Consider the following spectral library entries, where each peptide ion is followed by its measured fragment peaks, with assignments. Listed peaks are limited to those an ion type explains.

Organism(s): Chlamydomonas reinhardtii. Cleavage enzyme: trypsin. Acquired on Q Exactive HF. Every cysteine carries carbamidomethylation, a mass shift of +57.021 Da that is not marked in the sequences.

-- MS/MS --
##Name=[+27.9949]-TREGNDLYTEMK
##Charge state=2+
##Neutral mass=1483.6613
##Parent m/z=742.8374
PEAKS
1207.516:1000 "b10"
1179.521:497 "a10"
1078.479:186 "b9"
1060.470:162 "b9-H2O"
977.429:394 "b8"
949.434:233 "a8"
814.371:743 "b7"
784.397:51 "y6"
733.841:71 "parent-H2O^2"
701.285:767 "b6"
678.320:726 "y11^2"
539.739:45 "b9^2"
530.738:36 "b9-H2O^2"
508.239:48 "y4"
407.192:21 "y3"
389.187:28 "y3-H2O"
286.150:17 "b2"
278.153:101 "y2"
269.127:10 "b2-NH3"
231.097:16 "TE internal"
147.113:39 "y1"
136.076:35 "imm(Y)"
130.087:19 "y1-NH3"
129.102:36 "y1-H2O"
Certainty: fairly confident

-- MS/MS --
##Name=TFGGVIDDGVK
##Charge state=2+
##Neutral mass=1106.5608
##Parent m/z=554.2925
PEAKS
859.453:1000 "y9"
646.345:261 "y6"
533.258:147 "y5"
418.226:56 "y4"
303.203:71 "y3"
262.119:20 "FGG internal"
249.123:35 "b2"
221.128:299 "a2"
214.118:24 "GGV internal"
147.113:47 "y1"
130.087:25 "y1-NH3"
129.102:79 "y1-H2O"
120.081:96 "imm(F)"
Certainty: fairly confident